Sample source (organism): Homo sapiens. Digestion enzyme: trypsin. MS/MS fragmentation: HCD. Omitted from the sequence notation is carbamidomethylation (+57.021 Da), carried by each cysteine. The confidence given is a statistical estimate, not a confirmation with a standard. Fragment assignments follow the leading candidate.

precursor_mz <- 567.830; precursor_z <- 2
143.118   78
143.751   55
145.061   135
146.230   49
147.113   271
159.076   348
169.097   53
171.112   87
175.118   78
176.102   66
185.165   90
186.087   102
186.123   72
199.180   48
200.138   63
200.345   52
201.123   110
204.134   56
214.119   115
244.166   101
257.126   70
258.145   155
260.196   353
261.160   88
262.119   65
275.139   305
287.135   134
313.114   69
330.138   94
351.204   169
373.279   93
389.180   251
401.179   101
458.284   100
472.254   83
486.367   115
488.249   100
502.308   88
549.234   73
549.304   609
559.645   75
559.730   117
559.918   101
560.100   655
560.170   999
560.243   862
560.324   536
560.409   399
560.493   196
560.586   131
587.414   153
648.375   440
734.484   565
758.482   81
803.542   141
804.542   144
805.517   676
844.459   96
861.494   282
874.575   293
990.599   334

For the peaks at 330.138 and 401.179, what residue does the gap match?
The gap comes to 71.041. The residue that fits is alanine (A), residue mass 71.037.

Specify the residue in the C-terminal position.
K, lysine.

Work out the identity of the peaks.
147.113 y1 +K, 260.196 y2 +L, 373.279 y3 +L, 486.367 y4 +L, 587.414 y5 +T, 734.484 y6 +F, 805.517 y7 +A, 990.599 y9 +GQ, 145.061 b1 +[+43.0058]-T, 330.138 b3 +GQ, 401.179 b4 +A, 458.284 y8-H2O^2+, 313.114 b3-NH3, 257.126 GQA internal

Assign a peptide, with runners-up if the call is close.
* [+43.0058]-TGQAFTLLLK - confident, 99%

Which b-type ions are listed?
b1, b3 and b4.

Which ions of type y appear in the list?
y1, y2, y3, y4, y5, y6, y7 and y9.

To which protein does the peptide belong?
ATP-dependent RNA helicase DDX51 (DDX51, Q8N8A6), residues 602 to 611.

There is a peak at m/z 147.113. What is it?
m/z 147.113 is labelled y1, which refers to the last residue (K), charge 1+.